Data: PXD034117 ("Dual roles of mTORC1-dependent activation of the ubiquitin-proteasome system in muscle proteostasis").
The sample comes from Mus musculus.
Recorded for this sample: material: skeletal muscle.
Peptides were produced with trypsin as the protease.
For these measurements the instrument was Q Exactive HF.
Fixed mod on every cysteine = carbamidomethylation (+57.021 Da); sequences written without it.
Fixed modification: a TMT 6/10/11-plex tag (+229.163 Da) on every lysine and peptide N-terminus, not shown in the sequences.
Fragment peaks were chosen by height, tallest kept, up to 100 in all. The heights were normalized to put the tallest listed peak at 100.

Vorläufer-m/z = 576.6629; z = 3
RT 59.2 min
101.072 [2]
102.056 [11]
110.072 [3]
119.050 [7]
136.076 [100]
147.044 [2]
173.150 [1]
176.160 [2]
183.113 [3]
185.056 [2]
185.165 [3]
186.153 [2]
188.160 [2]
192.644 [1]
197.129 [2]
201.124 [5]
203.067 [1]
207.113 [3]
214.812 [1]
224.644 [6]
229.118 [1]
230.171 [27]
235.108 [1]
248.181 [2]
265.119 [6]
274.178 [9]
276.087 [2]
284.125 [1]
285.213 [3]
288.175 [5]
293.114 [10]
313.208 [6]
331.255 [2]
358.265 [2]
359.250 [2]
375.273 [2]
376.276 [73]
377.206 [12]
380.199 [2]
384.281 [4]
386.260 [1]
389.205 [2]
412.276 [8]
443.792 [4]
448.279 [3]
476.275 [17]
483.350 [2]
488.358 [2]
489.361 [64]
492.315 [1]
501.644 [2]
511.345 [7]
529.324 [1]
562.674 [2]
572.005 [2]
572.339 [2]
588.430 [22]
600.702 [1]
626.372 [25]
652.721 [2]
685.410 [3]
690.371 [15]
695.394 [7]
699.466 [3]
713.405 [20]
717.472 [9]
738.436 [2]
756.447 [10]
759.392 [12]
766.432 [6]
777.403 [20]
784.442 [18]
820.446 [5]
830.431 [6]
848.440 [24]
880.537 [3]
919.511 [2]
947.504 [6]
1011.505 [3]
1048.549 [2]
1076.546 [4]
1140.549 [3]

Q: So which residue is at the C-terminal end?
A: K (lysine).

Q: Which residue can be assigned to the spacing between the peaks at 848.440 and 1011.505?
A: The step is 163.065; tyrosine (Y) has residue mass 163.063 and matches it.

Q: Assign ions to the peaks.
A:
- 376.276: y(1)
- 489.361: y(2)
- 588.430: y(3)
- 717.472: y(4)
- 880.537: y(5)
- 377.206: b(1)
- 476.275: b(2)
- 690.371: b(4)
- 777.403: b(5)
- 848.440: b(6)
- 1011.505: b(7)
- 1140.549: b(8)
- 358.265: y(1)-18
- 359.250: y(1)-17
- 699.466: y(4)-18
- 412.276: b(2)-64
- 511.345: b(3)-64
- 626.372: b(4)-64
- 713.405: b(5)-64
- 759.392: b(5)-18
- 784.442: b(6)-64
- 830.431: b(6)-18
- 947.504: b(7)-64
- 1076.546: b(8)-64
- 448.279: a(2)
- 820.446: a(6)
- 185.056: internal DS-18
- 201.124: internal EV-28
- 203.067: internal DS
- 207.113: internal AY-28
- 229.118: internal EV
- 235.108: internal AY
- 265.119: internal YE-28
- 293.114: internal YE
- 102.056: E immonium
- 136.076: Y immonium
- 230.171: tag ion

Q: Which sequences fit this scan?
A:
#1 M(ox)VVDSAYEVIK (prob. 0.99)

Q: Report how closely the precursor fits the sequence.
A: Theoretical m/z = 576.6600, thus error = +5.1 ppm.

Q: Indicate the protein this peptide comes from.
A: L-lactate dehydrogenase B chain (Ldhb, P16125), residues 234 to 244.

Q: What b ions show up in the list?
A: b1, b2, b4, b5, b6, b7 and b8.

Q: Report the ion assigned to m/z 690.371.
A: It is b(4) at m/z 690.371: the first 4 residues (MVVD), charge 1+.